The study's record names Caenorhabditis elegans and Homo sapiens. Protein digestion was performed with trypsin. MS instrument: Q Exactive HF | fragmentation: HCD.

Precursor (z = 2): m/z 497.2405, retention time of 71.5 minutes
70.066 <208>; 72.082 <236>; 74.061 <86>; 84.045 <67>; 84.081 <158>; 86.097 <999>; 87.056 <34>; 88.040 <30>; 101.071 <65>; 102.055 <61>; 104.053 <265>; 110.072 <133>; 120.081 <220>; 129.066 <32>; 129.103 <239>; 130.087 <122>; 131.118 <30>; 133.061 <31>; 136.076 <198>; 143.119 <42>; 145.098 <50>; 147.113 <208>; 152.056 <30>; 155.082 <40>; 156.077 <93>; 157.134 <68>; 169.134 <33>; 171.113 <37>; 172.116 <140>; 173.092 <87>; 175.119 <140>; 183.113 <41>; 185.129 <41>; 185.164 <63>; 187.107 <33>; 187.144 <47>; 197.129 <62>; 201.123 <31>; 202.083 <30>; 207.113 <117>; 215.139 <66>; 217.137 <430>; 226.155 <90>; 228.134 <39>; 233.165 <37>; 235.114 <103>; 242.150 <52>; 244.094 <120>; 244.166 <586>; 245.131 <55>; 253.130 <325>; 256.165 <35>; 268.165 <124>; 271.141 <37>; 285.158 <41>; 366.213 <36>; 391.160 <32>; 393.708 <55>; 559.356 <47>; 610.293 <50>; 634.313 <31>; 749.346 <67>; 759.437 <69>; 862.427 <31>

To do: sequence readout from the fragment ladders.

Precursor (2+) at m/z 497.2405: neutral mass 992.466 Da.

y ladder (C-terminus first), start = water + proton (19.018):
y1 147.113: +128.095 = K
y2 244.166: +97.053 = P
y? 634.313: +390.147 = an unresolved gap
y? 749.346: +115.033 = D
y? 862.427: +113.081 = L/I
Step from the final y ion to the whole peptide (MH+): 131.05 = M

These steps get as far as MLD(390.147 Da)PK, leaving the gaps open. Leu and Ile weigh the same, so both are written L.

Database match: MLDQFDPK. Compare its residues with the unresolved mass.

The gap of 390.147 is QFD, calculated 390.154.
Calculated mass 992.464 Da; observed 992.466 Da.

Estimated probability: 0.99
Peak annotations:
70.066 → imm(P)
84.045 → imm(Q-NH3)
84.081 → imm(K-NH3)
86.097 → imm(L/I)
88.040 → imm(D)
101.071 → imm(Q)
104.053 → imm(M)
120.081 → imm(F)
129.103 → y1-H2O
130.087 → y1-NH3
147.113 → y1
217.137 → a2
226.155 → y2-H2O
244.094 → int. DQ
244.166 → y2
245.131 → b2
391.160 → int. DQF
634.313 → y5
749.346 → y6
862.427 → y7